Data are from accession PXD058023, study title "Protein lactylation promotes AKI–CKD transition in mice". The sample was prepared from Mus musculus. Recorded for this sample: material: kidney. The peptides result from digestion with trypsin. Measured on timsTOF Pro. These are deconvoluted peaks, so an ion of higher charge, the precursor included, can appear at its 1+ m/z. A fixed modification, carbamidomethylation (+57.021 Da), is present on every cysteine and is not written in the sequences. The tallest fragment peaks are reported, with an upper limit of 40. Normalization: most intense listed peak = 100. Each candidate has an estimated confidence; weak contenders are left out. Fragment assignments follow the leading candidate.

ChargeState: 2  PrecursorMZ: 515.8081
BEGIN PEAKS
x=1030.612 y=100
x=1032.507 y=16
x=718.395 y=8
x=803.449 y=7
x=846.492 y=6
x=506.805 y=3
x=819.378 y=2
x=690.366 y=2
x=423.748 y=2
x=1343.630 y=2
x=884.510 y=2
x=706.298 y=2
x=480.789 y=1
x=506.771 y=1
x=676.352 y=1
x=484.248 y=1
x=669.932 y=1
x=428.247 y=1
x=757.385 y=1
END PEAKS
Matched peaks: 718.40 is y5; 846.49 is y6; 423.75 is y6++; 428.25 is b4; 884.51 is b7; 506.81 is precursor-H2O++; 1030.61 is precursor
Leading candidate: ALKDK[hydroxyisobutyryl]IEK
Confidence: 35%
Also possible: anything else, probability 65%
Measured neutral mass: 1029.602 Da